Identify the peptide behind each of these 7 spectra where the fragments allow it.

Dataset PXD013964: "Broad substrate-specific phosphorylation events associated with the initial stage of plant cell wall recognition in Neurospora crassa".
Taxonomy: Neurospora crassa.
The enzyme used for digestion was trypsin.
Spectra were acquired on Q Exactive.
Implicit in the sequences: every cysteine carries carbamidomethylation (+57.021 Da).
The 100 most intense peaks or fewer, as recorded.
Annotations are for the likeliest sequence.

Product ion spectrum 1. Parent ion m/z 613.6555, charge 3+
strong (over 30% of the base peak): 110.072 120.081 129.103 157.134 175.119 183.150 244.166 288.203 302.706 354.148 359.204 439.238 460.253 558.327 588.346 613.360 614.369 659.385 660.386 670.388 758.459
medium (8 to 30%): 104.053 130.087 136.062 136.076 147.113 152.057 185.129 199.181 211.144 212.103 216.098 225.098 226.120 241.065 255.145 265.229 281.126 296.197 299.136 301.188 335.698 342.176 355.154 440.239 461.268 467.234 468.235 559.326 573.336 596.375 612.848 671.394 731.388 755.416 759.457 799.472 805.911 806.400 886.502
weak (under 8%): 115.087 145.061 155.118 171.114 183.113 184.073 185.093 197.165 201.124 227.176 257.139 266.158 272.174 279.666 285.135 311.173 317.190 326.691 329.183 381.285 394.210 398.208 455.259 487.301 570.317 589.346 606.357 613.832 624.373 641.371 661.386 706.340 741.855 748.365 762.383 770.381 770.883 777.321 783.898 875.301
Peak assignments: 129.103 = y1-H2O+; 558.327 = y6+; 104.053 = imm(M); 559.326 = y6+ M+1; 147.113 = y1+; 806.400 = y16++; 755.416 = b7-H3PO4+; 199.181 = a2+; 296.197 = b3-H2O+; 130.087 = y1-NH3+; 461.268 = y5+; 799.472 = y9+; 886.502 = y10+; 624.373 = b6-H3PO4+; 227.176 = b2+; 279.666 = y6++; 706.340 = y14++
Proposed peptide: ILSLS[Phospho]QMVSGALPGGSIK at M+1
Assignment confidence: uncertain
Lower-ranked matches: ILS[Phospho]LSQMVSGALPGGSIK at M+1 (outside chance); ILSLSQMVS[Phospho]GALPGGSIK at M+1 (outside chance)
The site of the modification is ambiguous.

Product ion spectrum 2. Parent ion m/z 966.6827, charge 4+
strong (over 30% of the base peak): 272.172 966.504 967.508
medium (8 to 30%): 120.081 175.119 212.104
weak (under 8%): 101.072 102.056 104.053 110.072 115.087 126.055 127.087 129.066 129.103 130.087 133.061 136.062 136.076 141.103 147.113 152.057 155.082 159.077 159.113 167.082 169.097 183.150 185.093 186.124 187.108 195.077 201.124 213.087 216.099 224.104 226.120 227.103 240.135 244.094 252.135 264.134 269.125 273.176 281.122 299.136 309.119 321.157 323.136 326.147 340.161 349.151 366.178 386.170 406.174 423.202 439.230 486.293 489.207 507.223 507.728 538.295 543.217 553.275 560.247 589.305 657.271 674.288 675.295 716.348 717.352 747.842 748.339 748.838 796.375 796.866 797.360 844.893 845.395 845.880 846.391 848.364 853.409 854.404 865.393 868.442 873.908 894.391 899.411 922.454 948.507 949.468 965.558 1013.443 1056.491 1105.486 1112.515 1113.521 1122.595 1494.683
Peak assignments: 272.172 = y2+; 175.119 = y1+; 120.081 = imm(F); 212.104 = b2+; 674.288 = b6+; 340.161 = internal-NPQ; 136.076 = imm(Y); 110.072 = imm(H); 845.395 = y15-H3PO4++ M+1; 439.230 = internal-PQNV; 560.247 = b5+; 747.842 = y13-H3PO4++; 273.176 = y2+ M+1; 796.375 = y14-H3PO4++; 716.348 = y6-H3PO4+; 844.893 = y15-H3PO4++; 748.339 = y13-H3PO4++ M+1; 101.072 = imm(Q); 748.838 = y13-H3PO4++ M+2; 309.119 = b3-NH3+; 675.295 = b6+ M+1; 489.207 = b4+; 543.217 = b5-NH3+; 195.077 = b2-NH3+; 657.271 = b6-NH3+; 299.136 = internal-PSN; 349.151 = internal-NYA; 853.409 = y7-H3PO4+; 538.295 = internal-PQNVV; 326.147 = b3+; 252.135 = internal-PGP; 899.411 = b8+; 386.170 = internal-PSNS; 104.053 = imm(M); 1112.515 = b10+; 1113.521 = b10+ M+1; 366.178 = internal-PGPN; 423.202 = internal-PGPNG; 1013.443 = b9+; 717.352 = y6-H3PO4+ M+1; 269.125 = internal-GPN; 1494.683 = y13-H3PO4+
Proposed peptide: NPNYANPQNVVPSNSGPGPNGPPPPNAMMHFNNS[Phospho]PR at M+2
Assignment confidence: uncertain
Lower-ranked matches: NPNYANPQNVVPSNSGPGPN[Deamidated]GPPPPNAMMHFNNS[Phospho]PR at M+1 (outside chance)
Deamidation and a 13C precursor both add about 1 Da.

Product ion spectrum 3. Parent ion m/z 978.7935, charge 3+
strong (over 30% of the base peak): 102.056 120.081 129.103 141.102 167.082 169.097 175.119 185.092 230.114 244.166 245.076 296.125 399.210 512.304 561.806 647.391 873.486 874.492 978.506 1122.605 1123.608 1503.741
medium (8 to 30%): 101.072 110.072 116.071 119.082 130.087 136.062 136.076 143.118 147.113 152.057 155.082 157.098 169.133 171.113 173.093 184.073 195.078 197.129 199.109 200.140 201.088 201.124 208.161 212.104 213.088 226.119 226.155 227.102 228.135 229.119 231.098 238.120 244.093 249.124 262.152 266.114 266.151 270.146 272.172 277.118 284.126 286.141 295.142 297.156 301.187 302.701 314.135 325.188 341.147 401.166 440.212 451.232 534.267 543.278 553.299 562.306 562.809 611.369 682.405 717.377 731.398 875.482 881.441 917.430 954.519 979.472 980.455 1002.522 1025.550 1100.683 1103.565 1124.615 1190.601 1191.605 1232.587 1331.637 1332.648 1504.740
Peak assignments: 873.486 = y7+; 175.119 = y1+; 647.391 = y5+; 874.492 = y7+ M+1; 1503.741 = y13+; 296.125 = internal-PSE-H2O; 102.056 = imm(E); 314.135 = internal-PSE; 110.072 = imm(H); 1504.740 = y13+ M+1; 136.076 = imm(Y); 717.377 = b8-H3PO4+; 1103.565 = y9+; 238.120 = b3-H3PO4+; 286.141 = internal-PST; 1002.522 = y8+; 1190.601 = y10+; 1191.605 = y10+ M+1; 543.278 = y9-H2O++; 1232.587 = b13-H3PO4+; 1331.637 = b14-H3PO4+; 1332.648 = b14-H3PO4+ M+1; 401.166 = internal-PSES; 451.232 = b10-H3PO4++
Proposed peptide: S[Phospho]APALHASPSTTEVPSESTEPEPYLVR at M+2
Assignment confidence: probable
Lower-ranked matches: SAPALHAS[Phospho]PSTTEVPSESTEPEPYLVR at M+2 (outside chance)
The site of the modification is ambiguous.
Calculated mass: 2931.3539 Da; Bond coverage: 7 of 26; Order taken from the database: S1-V14, P15-E17, P21-E22, P23-V26

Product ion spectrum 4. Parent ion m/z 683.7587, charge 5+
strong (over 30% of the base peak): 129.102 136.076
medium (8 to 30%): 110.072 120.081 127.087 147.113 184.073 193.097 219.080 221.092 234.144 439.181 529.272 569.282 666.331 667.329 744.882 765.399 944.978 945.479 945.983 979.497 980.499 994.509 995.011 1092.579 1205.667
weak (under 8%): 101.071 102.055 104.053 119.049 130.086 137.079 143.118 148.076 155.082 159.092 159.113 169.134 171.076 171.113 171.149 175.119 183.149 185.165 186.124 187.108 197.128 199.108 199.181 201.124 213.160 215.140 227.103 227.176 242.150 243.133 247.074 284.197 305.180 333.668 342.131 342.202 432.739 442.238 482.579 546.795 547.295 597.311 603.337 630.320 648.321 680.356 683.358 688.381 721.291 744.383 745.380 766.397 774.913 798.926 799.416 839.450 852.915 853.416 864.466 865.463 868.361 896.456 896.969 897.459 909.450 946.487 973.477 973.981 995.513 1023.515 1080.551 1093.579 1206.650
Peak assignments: 136.076 = imm(Y); 129.102 = y1-H2O+; 110.072 = imm(H); 979.497 = y9+; 666.331 = y6+; 529.272 = y5+; 439.181 = internal-PPED; 1092.579 = y10+; 765.399 = y7+; 127.087 = internal-GP-CO; 221.092 = b2+; 147.113 = y1+; 193.097 = a2+; 234.144 = y2+; 667.329 = y6+ M+1; 980.499 = y9+ M+1; 1205.667 = y11+; 864.466 = y8+; 305.180 = y3+; 342.131 = internal-PED; 342.202 = internal-ELV; 137.079 = imm(Y) M+1; 1093.579 = y10+ M+1; 213.160 = internal-LV; 185.165 = internal-LV-CO; 155.082 = internal-GP; 102.055 = imm(E); 547.295 = y10++ M+1; 766.397 = y7+ M+1; 171.113 = internal-GI; 333.668 = y6++; 546.795 = y10++; 432.739 = y8++; 442.238 = y4+; 130.086 = y1-NH3+; 104.053 = imm(M); 603.337 = y11++; 215.140 = internal-EL-CO; 680.356 = internal-PPEDLK; 243.133 = internal-EL; 143.118 = internal-GI-CO; 683.358 = p^5; 227.103 = internal-PE; 199.108 = internal-PE-CO; 284.197 = internal-IAV; 242.150 = internal-GIA; 199.181 = internal-LL-CO; 688.381 = y13++; 865.463 = y8+ M+1; 648.321 = y6-H2O+; 227.176 = internal-LL
Proposed peptide: YGPPEDLKELVDTAHAMGIAVLLDVVHSHASK at M+2
Assignment confidence: probable
Calculated mass: 3411.7497 Da; Bond coverage: 13 of 31; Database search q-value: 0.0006; Order taken from the database: Y1-G2, P3-I19, A20-V21

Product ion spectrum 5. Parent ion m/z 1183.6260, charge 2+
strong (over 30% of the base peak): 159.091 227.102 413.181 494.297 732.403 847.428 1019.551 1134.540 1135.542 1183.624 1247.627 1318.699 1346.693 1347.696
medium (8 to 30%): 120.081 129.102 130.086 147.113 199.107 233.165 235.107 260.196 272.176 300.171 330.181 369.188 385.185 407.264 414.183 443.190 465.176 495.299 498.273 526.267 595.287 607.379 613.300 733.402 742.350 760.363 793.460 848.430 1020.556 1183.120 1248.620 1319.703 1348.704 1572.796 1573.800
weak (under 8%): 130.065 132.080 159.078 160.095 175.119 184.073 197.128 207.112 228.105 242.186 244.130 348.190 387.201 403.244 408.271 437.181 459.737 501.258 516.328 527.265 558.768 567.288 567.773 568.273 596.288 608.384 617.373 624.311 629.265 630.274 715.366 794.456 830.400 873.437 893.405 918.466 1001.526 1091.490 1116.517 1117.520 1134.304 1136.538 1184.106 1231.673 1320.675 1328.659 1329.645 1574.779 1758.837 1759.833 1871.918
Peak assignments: 1346.693 = b12+; 1347.696 = b12+ M+1; 1134.540 = b10+; 227.102 = internal-PE; 413.181 = internal-PEW; 159.091 = imm(W); 732.403 = b6+; 1019.551 = y8+; 847.428 = b7+; 494.297 = y4+; 1183.624 = p++ M+1; 1318.699 = a12+; 1247.627 = b11+; 1135.542 = b10+ M+1; 147.113 = y1+; 260.196 = y2+; 129.102 = y1-H2O+; 1020.556 = y8+ M+1; 1319.703 = a12+ M+1; 120.081 = imm(F); 407.264 = y3+; 1248.620 = b11+ M+1; 1572.796 = b14+; 526.267 = internal-PEWL; 130.086 = y1-NH3+; 733.402 = b6+ M+1; 613.300 = internal-PEWLS; 1183.120 = p++; 848.430 = b7+ M+1; 793.460 = y6+; 235.107 = internal-SF; 1573.800 = b14+ M+1; 1348.704 = b12+ M+2; 607.379 = y5+; 199.107 = internal-PE-CO; 330.181 = internal-LSF-H2O; 760.363 = internal-PEWLSF; 369.188 = internal-WLS-H2O; 495.299 = y4+ M+1; 300.171 = internal-WL; 272.176 = internal-WL-CO; 414.183 = internal-PEW M+1; 558.768 = b10-H2O++; 567.773 = b10++; 387.201 = internal-WLS; 568.273 = b10++ M+1; 348.190 = internal-LSF; 624.311 = b11++; 830.400 = b7-NH3+; 1136.538 = b10+ M+2; 403.244 = b3+; 516.328 = b4+; 918.466 = b8+; 207.112 = internal-SF-CO; 617.373 = b5+; 715.366 = b6-NH3+; 228.105 = internal-PE M+1; 242.186 = y2-H2O+; 197.128 = internal-VP; 160.095 = imm(W) M+1; 1117.520 = b10-NH3+; 408.271 = y3+ M+1; 1116.517 = b10-H2O+; 608.384 = y5+ M+1
Proposed peptide: RVFITDDATDLVPEWLSFIK at M+1
Assignment confidence: secure
Calculated mass: 2364.2365 Da; Bond coverage: 15 of 19; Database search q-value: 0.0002; Order taken from the database: R1-F3, T9-D10, P13-E14

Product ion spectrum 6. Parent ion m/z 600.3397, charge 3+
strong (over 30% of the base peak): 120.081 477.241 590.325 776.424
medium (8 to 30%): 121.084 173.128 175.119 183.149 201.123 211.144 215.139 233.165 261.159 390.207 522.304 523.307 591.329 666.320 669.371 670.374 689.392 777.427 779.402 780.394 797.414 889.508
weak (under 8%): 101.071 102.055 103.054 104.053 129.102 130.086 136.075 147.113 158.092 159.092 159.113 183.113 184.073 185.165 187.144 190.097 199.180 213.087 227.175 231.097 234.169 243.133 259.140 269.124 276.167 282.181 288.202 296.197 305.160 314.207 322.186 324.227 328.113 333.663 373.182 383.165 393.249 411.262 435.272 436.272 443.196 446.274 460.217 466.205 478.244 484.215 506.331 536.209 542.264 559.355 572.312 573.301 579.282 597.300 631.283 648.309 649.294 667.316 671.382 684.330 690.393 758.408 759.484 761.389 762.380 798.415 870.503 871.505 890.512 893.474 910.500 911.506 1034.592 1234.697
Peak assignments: 590.325 = y5+; 776.424 = y7+; 477.241 = y4+; 175.119 = y1+; 889.508 = y8+; 689.392 = y6+; 797.414 = b8+; 390.207 = y3+; 777.427 = y7+ M+1; 666.320 = b7-H2O+; 779.402 = b8-H2O+; 591.329 = y5+ M+1; 780.394 = b8-NH3+; 910.500 = b9+; 684.330 = b7+; 478.244 = y4+ M+1; 890.512 = y8+ M+1; 296.197 = internal-LSL-H2O; 798.415 = b8+ M+1; 158.092 = y1-NH3+; 383.165 = b4+; 597.300 = b6+; 690.393 = y6+ M+1; 871.505 = y8-H2O+; 484.215 = b5+; 466.205 = b5-H2O+; 259.140 = y2-NH3+; 579.282 = b6-H2O+; 911.506 = b9+ M+1; 269.124 = b3+; 373.182 = y3-NH3+; 314.207 = internal-LSL; 758.408 = y7-H2O+; 572.312 = y5-H2O+; 276.167 = y2+; 893.474 = b9-NH3+; 460.217 = y4-NH3+; 573.301 = y5-NH3+
Proposed peptide: PGNNTLSLILSVLSNTR
Assignment confidence: secure
Calculated mass: 1797.9949 Da; Precursor mass error: +1.3 ppm; Bond coverage: 14 of 16; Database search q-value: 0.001; Order taken from the database: P1-N3

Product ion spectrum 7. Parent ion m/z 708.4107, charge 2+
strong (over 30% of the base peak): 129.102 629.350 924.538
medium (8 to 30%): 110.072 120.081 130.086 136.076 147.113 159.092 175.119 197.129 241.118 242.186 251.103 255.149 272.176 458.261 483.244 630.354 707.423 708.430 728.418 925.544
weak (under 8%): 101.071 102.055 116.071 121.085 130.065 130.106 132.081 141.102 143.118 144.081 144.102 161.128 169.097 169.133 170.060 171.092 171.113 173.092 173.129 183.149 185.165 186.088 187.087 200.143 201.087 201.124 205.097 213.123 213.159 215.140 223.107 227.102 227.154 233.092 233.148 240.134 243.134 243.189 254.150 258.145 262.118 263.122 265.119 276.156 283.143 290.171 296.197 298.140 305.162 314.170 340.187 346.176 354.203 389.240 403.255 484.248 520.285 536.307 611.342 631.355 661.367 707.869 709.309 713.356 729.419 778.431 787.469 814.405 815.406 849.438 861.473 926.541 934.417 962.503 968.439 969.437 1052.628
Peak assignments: 129.102 = y1-H2O+; 629.350 = y5+; 924.538 = y8+; 136.076 = imm(Y); 630.354 = y5+ M+1; 925.544 = y8+ M+1; 251.103 = b2+; 147.113 = y1+; 483.244 = internal-PE[Methyl]LE; 728.418 = y6+; 130.086 = y1-NH3+; 346.176 = b3-H2O+; 296.197 = internal-PVV; 223.107 = a2+; 258.145 = y2-H2O+; 354.203 = internal-PE[Methyl]L; 340.187 = internal-VPE[Methyl]; 233.092 = b2-H2O+; 787.469 = b7+; 130.106 = y1-H2O+ M+1; 389.240 = y3+; 102.055 = imm(E); 611.342 = y5-H2O+; 484.248 = internal-PE[Methyl]LE M+1; 729.419 = y6+ M+1; 1052.628 = y9+; 536.307 = internal-PVVPE[Methyl]; 926.541 = y8+ M+2; 631.355 = y5+ M+2; 276.156 = y2+
Proposed peptide: YSLKPVVPE[Methyl]LEK
Assignment confidence: favoured
Lower-ranked matches: YSLKPVVPELE[Methyl]K (outside chance)
The site of the modification is ambiguous.